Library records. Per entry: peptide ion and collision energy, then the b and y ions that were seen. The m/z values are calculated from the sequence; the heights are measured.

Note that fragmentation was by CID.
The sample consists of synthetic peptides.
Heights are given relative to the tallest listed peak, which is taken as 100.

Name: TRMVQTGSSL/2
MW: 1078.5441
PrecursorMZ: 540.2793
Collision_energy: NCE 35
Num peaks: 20
219.134 28 y2
258.156 8 b2
306.166 6 y3
359.189 4 b6 2+
363.187 7 y4
387.700 10 b7 2+
389.197 6 b3
431.216 9 b8 2+
464.235 62 y5
474.732 42 b9 2+
488.265 86 b4
489.755 2 y9 2+
592.294 37 y6
616.324 100 b5
691.362 5 y7
717.371 45 b6
774.393 29 b7
822.403 14 y8
861.425 77 b8
948.457 18 b9

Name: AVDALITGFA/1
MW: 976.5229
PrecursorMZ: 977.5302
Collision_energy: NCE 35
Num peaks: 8
470.261 4 b5
508.277 3 y5
583.345 13 b6
621.361 1 y6
684.393 10 b7
741.414 14 b8
807.425 1 y8
888.483 100 b9

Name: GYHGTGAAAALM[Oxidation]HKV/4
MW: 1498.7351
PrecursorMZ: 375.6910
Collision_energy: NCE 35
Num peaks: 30
118.086 2 y1
221.092 2 b2
246.181 3 y2
258.614 5 b5 2+
265.641 3 y4 2+
286.162 37 y8 3+
287.124 10 b6 2+
309.841 14 y9 3+
322.643 14 b7 2+
328.848 9 y10 3+
358.151 62 b3
362.531 4 y11 3+
383.240 4 y3
393.221 62 y7 2+
393.680 34 b9 2+
415.172 2 b4
427.224 5 y13 3+
428.739 100 y8 2+
429.199 58 b10 2+
461.559 28 b14 3+
464.258 20 y9 2+
481.578 12 y14 3+
485.741 2 b11 2+
492.768 26 y10 2+
516.220 8 b5
530.276 4 y4
573.242 6 b6
643.360 1 y5
644.279 9 b7
715.316 2 b8

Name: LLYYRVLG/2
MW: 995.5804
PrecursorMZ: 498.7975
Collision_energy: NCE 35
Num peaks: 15
189.123 2 y2
227.175 28 b2
288.192 1 y3
385.713 14 y6 2+
390.239 7 b3
404.739 6 b6 2+
442.255 4 y7 2+
444.293 5 y4
461.281 36 b7 2+
553.302 2 b4
607.356 20 y5
709.403 5 b5
770.420 100 y6
808.472 11 b6
883.504 3 y7